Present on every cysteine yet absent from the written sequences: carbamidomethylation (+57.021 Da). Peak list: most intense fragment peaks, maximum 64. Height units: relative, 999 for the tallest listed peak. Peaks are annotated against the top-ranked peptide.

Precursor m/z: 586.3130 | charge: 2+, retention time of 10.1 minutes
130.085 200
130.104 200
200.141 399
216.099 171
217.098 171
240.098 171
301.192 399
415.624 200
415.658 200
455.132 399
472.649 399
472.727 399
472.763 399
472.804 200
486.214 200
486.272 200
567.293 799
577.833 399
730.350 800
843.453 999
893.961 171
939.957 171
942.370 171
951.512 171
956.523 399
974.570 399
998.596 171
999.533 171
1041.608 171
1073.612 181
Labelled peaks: {"y_5": 567.293, "y_6 +Y": 730.350, "y_7 +L": 843.453, "y_8 +I": 956.523, "b_2 +NT": 216.099, "a_3": 301.192}
ID: NTILYSPHAR (very likely)
Order not shown by the fragments: N1-T2, S6-R10

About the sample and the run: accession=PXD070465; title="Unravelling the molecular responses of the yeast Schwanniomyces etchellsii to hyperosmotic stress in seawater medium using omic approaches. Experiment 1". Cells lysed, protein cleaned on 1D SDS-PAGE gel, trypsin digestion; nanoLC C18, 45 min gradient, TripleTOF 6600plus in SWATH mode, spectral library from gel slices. The sample: organism: Schwanniomyces etchellsii; strain: CECT 11406; material: yeast cells. Digestion enzyme: trypsin. Recorded on TripleTOF 6600+.